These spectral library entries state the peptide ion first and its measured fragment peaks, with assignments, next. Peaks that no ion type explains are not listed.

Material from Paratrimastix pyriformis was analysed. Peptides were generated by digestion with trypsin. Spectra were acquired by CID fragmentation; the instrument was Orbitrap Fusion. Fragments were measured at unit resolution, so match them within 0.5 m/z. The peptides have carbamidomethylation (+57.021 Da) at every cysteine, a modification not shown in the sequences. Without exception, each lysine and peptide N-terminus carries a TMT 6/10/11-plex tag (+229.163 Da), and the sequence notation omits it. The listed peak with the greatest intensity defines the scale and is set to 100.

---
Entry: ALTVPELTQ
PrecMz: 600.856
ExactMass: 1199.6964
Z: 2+
ions:
- [1054.75, 47, "b8"]
- [954.60, 1, "b7+i"]
- [953.57, 43, "b7"]
- [840.49, 13, "b6"]
- [686.28, 2, "y6"]
- [614.37, 94, "b4"]
- [591.77, 100, "p-18^2"]
- [588.42, 6, "y5+i"]
- [587.24, 92, "y5"]
- [569.24, 3, "y5-18"]
- [515.31, 5, "b3"]
- [497.27, 6, "b3-18"]
- [414.34, 3, "b2"]
- [361.27, 5, "y3"]
- [248.21, 22, "y2"]
Probability: 99%

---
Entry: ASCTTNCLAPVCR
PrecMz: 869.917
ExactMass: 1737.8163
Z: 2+
ions:
- [1565.70, 4, "b12+i"]
- [1564.79, 10, "b12"]
- [1439.63, 5, "y12+i"]
- [1438.77, 34, "y12"]
- [1404.79, 10, "b11"]
- [1351.76, 15, "y11"]
- [1209.78, 13, "b9+i"]
- [1208.65, 100, "b9"]
- [1191.60, 22, "y10"]
- [1180.63, 5, "a9"]
- [1137.67, 38, "b8"]
- [1109.58, 10, "a8"]
- [1090.51, 15, "y9"]
- [1025.47, 3, "b7+i"]
- [1024.51, 23, "b7"]
- [996.44, 5, "a7"]
- [989.51, 12, "y8"]
- [972.53, 4, "y8-17"]
- [861.18, 65, "p-18^2"]
- [715.40, 8, "y6"]
- [649.24, 8, "b4"]
- [621.29, 6, "a4"]
- [602.31, 24, "y5"]
- [585.30, 5, "y5-17"]
- [532.12, 5, "y4+i"]
- [531.17, 54, "y4"]
- [520.36, 5, "a3"]
- [514.25, 20, "y4-17"]
- [388.29, 6, "b2"]
- [335.27, 4, "y2"]
- [318.20, 8, "y2-17"]
- [301.30, 14, "b1"]
- [273.23, 5, "a1"]
Probability: 99%